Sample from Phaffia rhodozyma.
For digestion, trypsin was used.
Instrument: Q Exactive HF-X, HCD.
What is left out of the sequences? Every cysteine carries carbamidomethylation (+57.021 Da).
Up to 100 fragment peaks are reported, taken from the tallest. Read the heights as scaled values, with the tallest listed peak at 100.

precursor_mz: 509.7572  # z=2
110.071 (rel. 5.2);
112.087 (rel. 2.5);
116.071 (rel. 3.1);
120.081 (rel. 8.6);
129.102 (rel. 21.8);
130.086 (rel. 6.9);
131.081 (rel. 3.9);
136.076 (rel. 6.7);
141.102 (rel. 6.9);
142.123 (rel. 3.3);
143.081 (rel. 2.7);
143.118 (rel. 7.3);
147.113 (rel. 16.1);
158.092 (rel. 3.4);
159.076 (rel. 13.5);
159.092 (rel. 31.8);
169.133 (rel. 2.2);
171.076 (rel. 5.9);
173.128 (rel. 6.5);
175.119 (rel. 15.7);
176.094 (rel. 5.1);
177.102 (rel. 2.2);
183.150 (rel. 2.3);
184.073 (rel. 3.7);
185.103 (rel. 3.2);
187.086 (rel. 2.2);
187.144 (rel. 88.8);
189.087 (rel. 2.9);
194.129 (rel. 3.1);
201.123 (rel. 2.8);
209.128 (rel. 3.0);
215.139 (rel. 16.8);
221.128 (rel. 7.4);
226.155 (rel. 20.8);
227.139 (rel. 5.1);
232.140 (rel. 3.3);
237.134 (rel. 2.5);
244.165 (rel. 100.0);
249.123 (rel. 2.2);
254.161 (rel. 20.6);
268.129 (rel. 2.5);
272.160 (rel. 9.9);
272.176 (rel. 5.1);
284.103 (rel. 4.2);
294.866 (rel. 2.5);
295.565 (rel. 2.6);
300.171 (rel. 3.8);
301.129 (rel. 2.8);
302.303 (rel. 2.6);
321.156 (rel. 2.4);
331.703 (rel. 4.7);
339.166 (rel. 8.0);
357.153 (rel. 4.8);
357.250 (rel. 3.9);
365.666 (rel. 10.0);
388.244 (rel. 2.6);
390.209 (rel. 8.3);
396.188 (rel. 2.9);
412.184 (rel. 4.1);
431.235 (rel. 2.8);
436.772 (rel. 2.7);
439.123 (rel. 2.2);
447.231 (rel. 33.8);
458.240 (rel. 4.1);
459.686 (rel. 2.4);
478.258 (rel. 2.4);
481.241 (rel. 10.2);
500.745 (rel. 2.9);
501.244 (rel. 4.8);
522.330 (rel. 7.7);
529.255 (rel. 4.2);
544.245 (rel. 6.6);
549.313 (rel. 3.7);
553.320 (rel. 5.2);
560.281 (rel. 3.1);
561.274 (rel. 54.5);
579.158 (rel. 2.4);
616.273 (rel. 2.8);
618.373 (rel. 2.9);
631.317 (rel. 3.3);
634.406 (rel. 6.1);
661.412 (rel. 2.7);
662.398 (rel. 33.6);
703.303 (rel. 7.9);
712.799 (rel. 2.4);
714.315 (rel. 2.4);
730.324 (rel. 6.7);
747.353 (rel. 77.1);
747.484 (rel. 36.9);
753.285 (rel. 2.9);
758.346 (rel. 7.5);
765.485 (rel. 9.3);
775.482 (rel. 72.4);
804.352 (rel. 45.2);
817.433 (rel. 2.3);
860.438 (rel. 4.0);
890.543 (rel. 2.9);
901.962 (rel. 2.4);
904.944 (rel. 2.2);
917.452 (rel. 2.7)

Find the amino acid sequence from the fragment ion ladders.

The neutral mass of the precursor (m/z 509.7572, 2+) is 1017.500 Da.

The y series is read from the C-terminus and starts from water plus a proton (19.018):
y1 175.119: +156.101 = R
y2 232.140: +57.021 = G
y4 390.209: +158.069 = possibly A + S, or G + T (order not shown)
y5 447.231: +57.022 = G
y6 561.274: +114.043 = N
y7 747.353: +186.079 = W
y8 860.438: +113.085 = L/I
y9 917.452: +57.014 = G
Step from the last y ion to MH+: 101.06 = T

b ladder, starting at 1.007 for a proton, read from the N-terminus:
b2 159.076: +158.069 = possibly A + S, or G + T (order not shown)
b3 272.160: +113.084 = L/I
b4 458.240: +186.080 = W

These steps get as far as TGLWNG<158.069>GR, leaving the gaps open. Leu and Ile weigh the same, so both are written L.

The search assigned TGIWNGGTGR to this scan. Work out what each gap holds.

The gap of 158.069 is GT, calculated 158.069.
Total: 1017.499 Da calculated, 1017.500 Da from the precursor.

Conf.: near certain, 99%
Peak annotations: 175.12: y1, 232.14: y2, 390.21: y4, 447.23: y5, 561.27: y6, 747.35: y7, 860.44: y8, 917.45: y9, 159.08: b2, 272.16: b3, 458.24: b4, 158.09: y1-NH3, 544.25: y6-NH3, 730.32: y7-NH3, 365.67: y7-NH3²⁺, 131.08: a2, 244.17: a3, 501.24: prec-NH3²⁺, 112.09: immonium R-NH3, 159.09: immonium W